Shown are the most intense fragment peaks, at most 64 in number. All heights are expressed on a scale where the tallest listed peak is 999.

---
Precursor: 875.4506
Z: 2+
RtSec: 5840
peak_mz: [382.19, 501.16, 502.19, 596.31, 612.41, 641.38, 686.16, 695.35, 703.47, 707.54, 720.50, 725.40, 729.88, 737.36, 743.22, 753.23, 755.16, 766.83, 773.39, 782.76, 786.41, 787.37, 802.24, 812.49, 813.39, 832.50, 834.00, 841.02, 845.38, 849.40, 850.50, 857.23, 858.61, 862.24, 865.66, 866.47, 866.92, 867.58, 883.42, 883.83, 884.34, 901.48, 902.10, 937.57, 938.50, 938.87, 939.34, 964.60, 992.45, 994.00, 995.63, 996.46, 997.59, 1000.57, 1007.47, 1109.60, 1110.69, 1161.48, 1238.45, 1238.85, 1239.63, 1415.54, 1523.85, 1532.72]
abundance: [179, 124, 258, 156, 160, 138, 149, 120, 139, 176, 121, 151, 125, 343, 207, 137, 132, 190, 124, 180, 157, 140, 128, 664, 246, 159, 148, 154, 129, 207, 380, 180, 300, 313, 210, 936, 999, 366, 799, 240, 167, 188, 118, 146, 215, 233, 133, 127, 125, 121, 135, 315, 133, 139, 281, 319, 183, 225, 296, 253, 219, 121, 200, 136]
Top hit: QVNGIELIASENFTSK
Est. probability: 0.99
Modified residues: none
Monoisotopic mass: 1748.8945 Da
Error: -4.5 ppm
Bond coverage: 7 of 15
Organism: Prymnesium parvum
Peak labels: 596.31 is y5 | 725.40 is y6 | 812.49 is y7 | 883.42 is y8 | 996.46 is y9 | 1109.60 is y10 | 1238.45 is y11 | 641.38 is b6 | 938.50 is b9 | 382.19 is b4-NH3 | 737.36 is b7-NH3 | 849.40 is b8-H2O | 850.50 is b8-NH3 | 1007.47 is b10-H2O | 866.92 is parent-H2O++ | 813.39 is y7 13C | 997.59 is y9 13C | 1110.69 is y10 13C

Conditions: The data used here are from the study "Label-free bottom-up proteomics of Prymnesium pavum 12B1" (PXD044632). Species sampled: Prymnesium parvum. Enzymatic digestion was performed using trypsin. The mass spectrometer used was Orbitrap Fusion, with CID as the fragmentation method. Expect fragment mass errors of up to 0.5 m/z.